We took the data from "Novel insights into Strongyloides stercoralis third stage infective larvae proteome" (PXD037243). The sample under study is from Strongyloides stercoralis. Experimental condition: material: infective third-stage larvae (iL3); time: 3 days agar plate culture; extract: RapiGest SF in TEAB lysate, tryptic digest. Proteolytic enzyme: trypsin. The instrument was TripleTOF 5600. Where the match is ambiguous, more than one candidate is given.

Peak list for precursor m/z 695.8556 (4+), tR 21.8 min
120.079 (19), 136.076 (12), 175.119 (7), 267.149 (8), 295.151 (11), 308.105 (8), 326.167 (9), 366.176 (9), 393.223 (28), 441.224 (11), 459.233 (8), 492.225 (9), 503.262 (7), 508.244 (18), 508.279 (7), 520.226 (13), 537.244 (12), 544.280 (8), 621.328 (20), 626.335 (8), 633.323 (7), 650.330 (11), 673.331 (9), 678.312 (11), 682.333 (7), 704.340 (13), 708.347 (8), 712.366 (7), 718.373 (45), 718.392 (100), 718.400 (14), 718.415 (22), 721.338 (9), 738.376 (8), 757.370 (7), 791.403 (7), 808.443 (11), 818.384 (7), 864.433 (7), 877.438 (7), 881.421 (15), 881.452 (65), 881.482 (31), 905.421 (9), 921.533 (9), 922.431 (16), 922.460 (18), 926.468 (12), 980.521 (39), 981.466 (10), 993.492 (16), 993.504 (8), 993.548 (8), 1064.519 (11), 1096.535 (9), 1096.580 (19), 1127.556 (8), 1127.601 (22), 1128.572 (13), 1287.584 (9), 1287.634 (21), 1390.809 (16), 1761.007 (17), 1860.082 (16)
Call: FFAGNLASGGAAGATSLC[+57.0215]FVYPLDFAR
Confidence: 0.90
Modified residues: carbamidomethylation on C18; Share of listed intensity explained: 52%; Bonds covered: 15 of 26; Order not shown by the fragments: F1-A3, G4-N5, A7-G10, G13-L17, F25-A26
Peak annotations: 120.079 immonium F, 136.076 immonium Y, 175.119 y1, 267.149 a2, 308.105 int. C[+57.0215]F, 366.176 b3, 393.223 y3, 441.224 y7++, 508.244 y4, 520.226 b5-NH3, 537.244 b5, 544.280 int. PLDFA, 621.328 y5, 650.330 b6, 704.340 b7-NH3, 718.392 y6, 864.433 y7-NH3, 881.452 y7, 905.421 b10-NH3, 922.431 b10, 980.521 y8, 993.492 b11, 1064.519 b12, 1127.601 y9, 1287.634 y10